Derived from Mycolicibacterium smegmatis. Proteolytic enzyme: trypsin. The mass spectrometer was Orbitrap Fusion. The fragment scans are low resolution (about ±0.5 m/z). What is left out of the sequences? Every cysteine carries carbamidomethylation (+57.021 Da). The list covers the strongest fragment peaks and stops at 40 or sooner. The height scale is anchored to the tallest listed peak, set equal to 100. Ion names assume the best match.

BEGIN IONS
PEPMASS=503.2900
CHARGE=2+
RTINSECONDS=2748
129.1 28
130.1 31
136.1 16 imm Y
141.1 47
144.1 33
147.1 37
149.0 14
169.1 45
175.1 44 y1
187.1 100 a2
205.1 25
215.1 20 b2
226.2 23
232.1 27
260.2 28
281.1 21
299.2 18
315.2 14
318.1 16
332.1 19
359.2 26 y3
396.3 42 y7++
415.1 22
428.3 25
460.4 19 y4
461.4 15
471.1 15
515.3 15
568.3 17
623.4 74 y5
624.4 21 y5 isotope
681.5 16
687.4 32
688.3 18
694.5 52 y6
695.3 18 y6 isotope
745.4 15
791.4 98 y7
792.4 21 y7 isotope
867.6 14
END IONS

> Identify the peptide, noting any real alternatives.
TLPAYTALR, probability 99%

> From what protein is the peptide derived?
Pyridoxal phosphate homeostasis protein (MSMEI_1986, I7FZA1), residues 238 to 246 (shared; other genes: 1).

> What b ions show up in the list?
b2.

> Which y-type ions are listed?
y1, y3, y4, y5, y6 and y7.